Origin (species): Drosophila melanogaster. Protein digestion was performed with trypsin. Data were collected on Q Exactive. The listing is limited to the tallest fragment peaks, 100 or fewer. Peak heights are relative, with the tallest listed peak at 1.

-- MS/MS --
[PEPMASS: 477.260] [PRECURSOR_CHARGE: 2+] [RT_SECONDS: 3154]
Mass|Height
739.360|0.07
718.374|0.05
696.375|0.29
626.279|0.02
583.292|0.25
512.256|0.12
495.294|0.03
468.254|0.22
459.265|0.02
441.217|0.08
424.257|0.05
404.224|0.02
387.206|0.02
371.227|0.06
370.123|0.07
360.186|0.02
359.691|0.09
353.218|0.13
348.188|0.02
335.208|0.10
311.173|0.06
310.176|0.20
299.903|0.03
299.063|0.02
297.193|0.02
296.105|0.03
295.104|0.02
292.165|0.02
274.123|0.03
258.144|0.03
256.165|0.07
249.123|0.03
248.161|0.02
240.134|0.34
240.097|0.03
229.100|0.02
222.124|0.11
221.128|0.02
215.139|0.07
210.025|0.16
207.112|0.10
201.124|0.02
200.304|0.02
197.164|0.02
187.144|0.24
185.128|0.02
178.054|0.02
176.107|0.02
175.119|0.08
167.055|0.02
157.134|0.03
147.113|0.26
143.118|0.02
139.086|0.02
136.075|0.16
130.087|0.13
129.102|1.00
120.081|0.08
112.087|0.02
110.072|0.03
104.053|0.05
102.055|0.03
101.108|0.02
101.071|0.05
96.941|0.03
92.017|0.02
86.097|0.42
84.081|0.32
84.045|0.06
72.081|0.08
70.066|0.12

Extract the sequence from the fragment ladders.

Neutral precursor mass: 952.505 Da, from m/z 477.260 at charge 2+.

y series | from C-terminus | start H2O + H+ (19.018):
y1 147.113: +128.095 = K
y2 310.176: +163.063 = Y
y3 441.217: +131.041 = M
y4 512.256: +71.039 = A
y5 583.292: +71.036 = A
y6 696.375: +113.083 = L/I
Subtracting the last y ion from MH+: 257.14 = possibly E + K, or R + T

b fragments, read from the N-terminus, starting with one proton (1.007):
b2 258.144: +257.137 = possibly E + K, or R + T
b3 371.227: +113.083 = L/I

Partial sequence: <gap 257.137>LAAMYK. I and L are not distinguished.

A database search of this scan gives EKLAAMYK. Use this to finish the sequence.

257.137 = EK (calculated 257.138)
Its calculated mass is 952.505 Da, and the precursor gives 952.505.

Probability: 99%
Peak identities: immonium E-H2O at 84.045, immonium K-NH3 at 84.081, immonium L/I at 86.097, immonium K at 101.108, a1 at 102.055, immonium M at 104.053, y1-H2O at 129.102, y1-NH3 at 130.087, immonium Y at 136.075, y1 at 147.113, internal-LA-CO at 157.134, internal-LA at 185.128, b2-H2O at 240.134, internal-LAA at 256.165, b2 at 258.144, internal-AAM at 274.123, y2-H2O at 292.165, y2 at 310.176, b3-H2O at 353.218, b3 at 371.227, internal-LAAM at 387.206, y7-NH3(2+) at 404.224, b4-H2O at 424.257, y3 at 441.217, precursor-H2O(2+) at 468.254, b5-H2O at 495.294, y4 at 512.256, y5 at 583.292, y6 at 696.375